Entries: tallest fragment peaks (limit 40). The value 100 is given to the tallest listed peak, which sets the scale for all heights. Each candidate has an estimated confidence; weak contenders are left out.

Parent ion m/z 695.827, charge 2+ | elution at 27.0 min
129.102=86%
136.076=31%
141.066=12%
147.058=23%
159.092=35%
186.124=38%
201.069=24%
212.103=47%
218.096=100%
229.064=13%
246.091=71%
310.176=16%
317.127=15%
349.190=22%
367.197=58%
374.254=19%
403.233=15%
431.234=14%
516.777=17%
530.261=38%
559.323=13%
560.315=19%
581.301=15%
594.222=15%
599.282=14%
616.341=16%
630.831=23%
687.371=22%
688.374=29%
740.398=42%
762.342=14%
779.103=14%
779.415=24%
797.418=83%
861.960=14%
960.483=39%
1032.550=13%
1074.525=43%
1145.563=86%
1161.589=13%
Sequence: AC[+71.0371]ANYGPLYGKY
ID confidence: leaning
Peak labels: 310.176 (y2), 367.197 (y3), 530.261 (y4), 740.398 (y6), 797.418 (y7), 960.483 (y8), 1074.525 (y9), 1145.563 (y10), 246.091 (b2), 317.127 (b3), 349.190 (y3-H2O), 218.096 (a2), 186.124 (GK internal), 559.323 (PLYGK internal), 136.076 (immonium Y)

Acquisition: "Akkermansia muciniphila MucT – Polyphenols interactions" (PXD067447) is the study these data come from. The origin of the sample is Akkermansia muciniphila ATCC BAA-835. Experimental condition: strain: MucT (ATCC BAA-835); material: cells; medium: basal medium; treatment: vehicle control; time: 21 h. Peptides were produced with trypsin as the protease. Fragmentation: HCD; instrument: Orbitrap Exploris 480.